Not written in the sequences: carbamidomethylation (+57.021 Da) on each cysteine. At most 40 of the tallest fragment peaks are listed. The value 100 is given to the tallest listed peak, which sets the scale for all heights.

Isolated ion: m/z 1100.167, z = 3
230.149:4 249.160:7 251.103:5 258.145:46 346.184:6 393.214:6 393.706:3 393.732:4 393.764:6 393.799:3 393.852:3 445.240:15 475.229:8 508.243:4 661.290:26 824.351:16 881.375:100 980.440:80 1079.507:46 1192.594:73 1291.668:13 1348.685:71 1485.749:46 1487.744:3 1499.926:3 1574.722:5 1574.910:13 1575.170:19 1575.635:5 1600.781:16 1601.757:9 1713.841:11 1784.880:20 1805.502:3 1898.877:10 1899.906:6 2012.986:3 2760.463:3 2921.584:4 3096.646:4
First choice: SGIYSDTDCEGTLDALDHGVLVVGYGEENGR, probability 0.99
Modifications: only the fixed ones; Molecular formula: C138H212N38O54S; Matched intensity: 82%; Bond coverage: 18 of 30; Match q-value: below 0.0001; From protein: Cathepsin L3 (CL3, B4XC67); Measured neutral mass: 3297.479 Da; Residues whose order the peaks leave open: S1-I3, Y4-S5, D6-T12, G26-E27, N29-R31
Fragment annotation:
346.184: y3+ +NGR
475.229: y4+ +E
661.290: y6+ +GE
824.351: y7+ +Y
881.375: y8+ +G
980.440: y9+ +V
1079.507: y10+ +V
1192.594: y11+ +L
1291.668: y12+ +V
1348.685: y13+ +G
1485.749: y14+ +H
1600.781: y15+ +D
1713.841: y16+ +L
1784.880: y17+ +A
1899.906: y18+ +D
2012.986: y19+ +L
258.145: b3+ +SGI
508.243: b5+ +YS
230.149: a3+
251.103: int YS

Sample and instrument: Sample source (organism): Schistosoma mansoni. Sample conditions: material: esophageal fragment; time: adult, 45 days after mouse infection. The peptides come from proteins digested with trypsin.